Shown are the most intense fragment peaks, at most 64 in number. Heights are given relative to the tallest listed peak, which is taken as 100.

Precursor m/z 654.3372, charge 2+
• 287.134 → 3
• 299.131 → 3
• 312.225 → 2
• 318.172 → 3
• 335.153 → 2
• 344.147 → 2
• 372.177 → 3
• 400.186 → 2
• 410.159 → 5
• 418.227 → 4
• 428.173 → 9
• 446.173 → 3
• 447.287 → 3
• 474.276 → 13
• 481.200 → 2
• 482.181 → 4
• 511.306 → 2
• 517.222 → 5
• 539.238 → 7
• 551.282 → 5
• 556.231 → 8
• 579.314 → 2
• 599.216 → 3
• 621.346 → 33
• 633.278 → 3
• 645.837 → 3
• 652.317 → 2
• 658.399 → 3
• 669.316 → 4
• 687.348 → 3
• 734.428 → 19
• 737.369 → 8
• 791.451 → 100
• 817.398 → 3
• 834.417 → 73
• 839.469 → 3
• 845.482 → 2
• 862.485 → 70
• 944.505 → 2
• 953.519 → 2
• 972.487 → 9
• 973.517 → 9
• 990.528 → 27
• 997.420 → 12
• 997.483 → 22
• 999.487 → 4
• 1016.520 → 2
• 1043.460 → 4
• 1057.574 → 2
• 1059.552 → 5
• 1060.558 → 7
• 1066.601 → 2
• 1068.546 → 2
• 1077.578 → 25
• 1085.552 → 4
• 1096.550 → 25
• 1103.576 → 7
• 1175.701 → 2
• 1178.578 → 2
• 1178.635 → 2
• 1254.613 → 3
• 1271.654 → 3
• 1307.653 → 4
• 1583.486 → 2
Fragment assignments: 318.172 [y2 +LW], 474.276 [y3 +R], 621.346 [y4 +F], 734.428 [y5 +L], 791.451 [y6 +G], 862.485 [y7 +A], 1077.578 [y9 +SQ], 1178.635 [y10 +T], 446.173 [b4], 517.222 [b5 +A], 1103.576 [b10], 845.482 [y7-17], 973.517 [y8-17], 1059.552 [y9-18], 1060.558 [y9-17], 428.173 [b4-18], 556.231 [b6-18], 669.316 [b7-18], 972.487 [b9-18], 1085.552 [b10-18], 645.837 [prec-17^2], 1307.653 [prec], 287.134 [internal SQA]
Ranking:
* ETSQAGLFRLW: very strong, 99%
Bonds covered: 9 of 10
Order not fixed by the main ion series: S3-Q4

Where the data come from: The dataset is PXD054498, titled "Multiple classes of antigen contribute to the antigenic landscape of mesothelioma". Biological source: Homo sapiens. Conditions of this sample: material: pleural effusion cells; clinical group: epithelioid malignant pleural mesothelioma; extract: HLA class I peptides (W6/32 immunoprecipitation). The workflow contained no protease digestion step. Tandem mass spectra were obtained on Bruker Daltonics timsTOF series.